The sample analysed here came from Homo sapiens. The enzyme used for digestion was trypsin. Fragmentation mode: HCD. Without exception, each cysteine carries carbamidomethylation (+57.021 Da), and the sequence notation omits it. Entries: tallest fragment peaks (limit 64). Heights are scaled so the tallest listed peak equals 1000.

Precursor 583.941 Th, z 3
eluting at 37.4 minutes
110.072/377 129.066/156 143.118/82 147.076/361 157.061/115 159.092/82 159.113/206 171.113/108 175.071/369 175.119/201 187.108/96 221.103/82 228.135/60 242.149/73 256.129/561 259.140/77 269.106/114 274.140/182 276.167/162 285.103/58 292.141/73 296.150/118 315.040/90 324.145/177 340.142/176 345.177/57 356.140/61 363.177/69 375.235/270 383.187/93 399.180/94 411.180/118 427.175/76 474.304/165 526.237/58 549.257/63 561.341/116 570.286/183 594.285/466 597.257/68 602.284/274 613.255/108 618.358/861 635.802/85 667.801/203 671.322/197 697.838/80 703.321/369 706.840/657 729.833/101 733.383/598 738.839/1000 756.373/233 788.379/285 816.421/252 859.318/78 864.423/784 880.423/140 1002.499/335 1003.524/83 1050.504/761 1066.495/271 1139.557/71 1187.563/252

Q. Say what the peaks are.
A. y(1) 175.119; y(2) 276.167; y(3) 375.235; y(4) 474.304; y(5) 561.341; y(6) 618.358; y(7) 733.383; y(8) 864.423; y(9) 1050.504; y(10) 1187.563; y(10)^2 594.285; y(11)^2 667.801; y(12)^2 703.321; y(13)^2 738.839; y(14)^2 788.379; b(2) 175.071; b(3) 274.140; b(4) 345.177; y(2)-NH3 259.140; y(11)-CH4SO^2 635.802; y(12)-CH4SO^2 671.322; y(13)-CH4SO^2 706.840; y(13)-H2O^2 729.833; y(14)-CH4SO^2 756.373; b(2)-H2O 157.061; b(3)-H2O 256.129; a(2) 147.076; int VA-CO 143.118; int SV-CO 159.113; int VA 171.113; int SV 187.108; int VAA 242.149; int M(ox)H 285.103; int HW-CO 296.150; int HW 324.145; int AM(ox)H 356.140; int AAM(ox)H 427.175; immonium H 110.072; immonium W 159.092

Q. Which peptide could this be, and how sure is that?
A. SSVAAM(ox)HWMDGSVVTR, high

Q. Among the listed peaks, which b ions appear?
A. b2, b3 and b4.